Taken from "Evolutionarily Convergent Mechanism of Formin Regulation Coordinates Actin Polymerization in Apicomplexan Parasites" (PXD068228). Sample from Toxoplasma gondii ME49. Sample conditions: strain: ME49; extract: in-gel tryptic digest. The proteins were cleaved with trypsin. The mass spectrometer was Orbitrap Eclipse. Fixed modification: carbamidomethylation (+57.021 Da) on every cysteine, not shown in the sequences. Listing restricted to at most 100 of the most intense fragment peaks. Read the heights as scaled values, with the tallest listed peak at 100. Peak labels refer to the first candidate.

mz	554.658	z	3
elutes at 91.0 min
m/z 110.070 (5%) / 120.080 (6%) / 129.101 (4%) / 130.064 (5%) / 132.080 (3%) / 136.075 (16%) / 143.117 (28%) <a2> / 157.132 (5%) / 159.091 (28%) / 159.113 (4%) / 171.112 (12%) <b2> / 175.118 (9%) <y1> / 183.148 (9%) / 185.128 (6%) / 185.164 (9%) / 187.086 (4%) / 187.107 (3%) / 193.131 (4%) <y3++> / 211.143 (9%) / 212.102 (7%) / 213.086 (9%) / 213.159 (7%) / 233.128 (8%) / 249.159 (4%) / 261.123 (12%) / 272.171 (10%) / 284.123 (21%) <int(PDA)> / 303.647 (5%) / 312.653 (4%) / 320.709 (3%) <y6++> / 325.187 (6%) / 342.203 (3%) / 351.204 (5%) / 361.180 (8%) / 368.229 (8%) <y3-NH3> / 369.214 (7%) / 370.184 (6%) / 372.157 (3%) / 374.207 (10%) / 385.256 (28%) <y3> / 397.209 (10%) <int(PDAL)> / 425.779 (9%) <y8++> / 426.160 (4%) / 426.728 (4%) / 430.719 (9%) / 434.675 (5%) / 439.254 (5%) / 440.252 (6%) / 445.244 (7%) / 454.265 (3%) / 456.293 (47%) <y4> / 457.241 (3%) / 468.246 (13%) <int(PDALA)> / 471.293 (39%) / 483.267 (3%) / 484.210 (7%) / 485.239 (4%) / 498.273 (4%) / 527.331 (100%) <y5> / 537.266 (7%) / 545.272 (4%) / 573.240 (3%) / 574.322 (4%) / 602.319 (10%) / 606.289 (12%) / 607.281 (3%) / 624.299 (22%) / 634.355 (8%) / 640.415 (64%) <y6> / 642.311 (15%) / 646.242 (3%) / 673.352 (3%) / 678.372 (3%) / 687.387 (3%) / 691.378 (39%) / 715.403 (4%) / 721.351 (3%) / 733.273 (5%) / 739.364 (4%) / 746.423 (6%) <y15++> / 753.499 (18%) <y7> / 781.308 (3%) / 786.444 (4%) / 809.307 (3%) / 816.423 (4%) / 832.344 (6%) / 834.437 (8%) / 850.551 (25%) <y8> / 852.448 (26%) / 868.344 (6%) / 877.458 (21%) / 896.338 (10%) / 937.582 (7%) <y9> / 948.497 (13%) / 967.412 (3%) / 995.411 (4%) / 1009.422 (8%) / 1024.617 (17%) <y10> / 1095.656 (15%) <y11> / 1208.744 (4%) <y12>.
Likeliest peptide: AVPDALASSPLLAAPLR
Chance of being right: 0.99
PTMs: none | Formula: C75H128N20O22 | Calculated mass: 1660.9512 Da | Share of listed intensity explained: 43% | Protein: Uncharacterized protein (TGME49_209108, S8GUS3)